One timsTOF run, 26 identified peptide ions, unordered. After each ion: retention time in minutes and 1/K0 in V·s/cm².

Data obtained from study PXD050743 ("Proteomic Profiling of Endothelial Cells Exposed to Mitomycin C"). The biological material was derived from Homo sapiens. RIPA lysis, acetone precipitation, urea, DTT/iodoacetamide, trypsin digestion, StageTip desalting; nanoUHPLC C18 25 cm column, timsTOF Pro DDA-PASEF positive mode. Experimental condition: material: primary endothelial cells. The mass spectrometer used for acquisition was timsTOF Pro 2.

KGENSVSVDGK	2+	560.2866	6.6	0.884
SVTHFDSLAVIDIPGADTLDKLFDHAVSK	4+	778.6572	60.7	1.014
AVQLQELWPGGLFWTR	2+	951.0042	62.0	1.157
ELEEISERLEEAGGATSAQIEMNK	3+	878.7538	45.2	1.134
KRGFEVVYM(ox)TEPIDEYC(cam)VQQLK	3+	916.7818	37.2	0.983
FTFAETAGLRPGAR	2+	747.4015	29.1	1.069
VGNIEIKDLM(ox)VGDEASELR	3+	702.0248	38.1	0.903
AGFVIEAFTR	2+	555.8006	44.7	0.876
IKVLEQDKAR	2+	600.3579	8.7	0.940
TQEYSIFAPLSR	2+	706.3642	45.1	0.987
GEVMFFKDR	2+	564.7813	24.2	0.907
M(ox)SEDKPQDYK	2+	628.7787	6.2	0.950
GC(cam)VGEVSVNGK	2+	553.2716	11.2	0.856
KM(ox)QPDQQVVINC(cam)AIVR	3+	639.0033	24.8	0.839
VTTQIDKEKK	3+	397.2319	6.0	0.693
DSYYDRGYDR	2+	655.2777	9.8	0.942
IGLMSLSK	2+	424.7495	30.2	0.764
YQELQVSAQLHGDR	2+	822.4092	20.2	1.074
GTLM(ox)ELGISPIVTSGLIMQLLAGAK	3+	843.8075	64.2	1.122
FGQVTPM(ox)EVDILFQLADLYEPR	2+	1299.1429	63.5	1.380
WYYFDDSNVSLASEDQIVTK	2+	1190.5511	50.4	1.282
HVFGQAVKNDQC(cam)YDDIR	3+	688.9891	16.9	0.973
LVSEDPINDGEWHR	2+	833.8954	24.2	1.068
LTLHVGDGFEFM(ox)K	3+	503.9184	38.4	0.794
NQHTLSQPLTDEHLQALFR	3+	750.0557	40.0	0.995
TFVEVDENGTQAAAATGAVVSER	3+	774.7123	33.2	1.063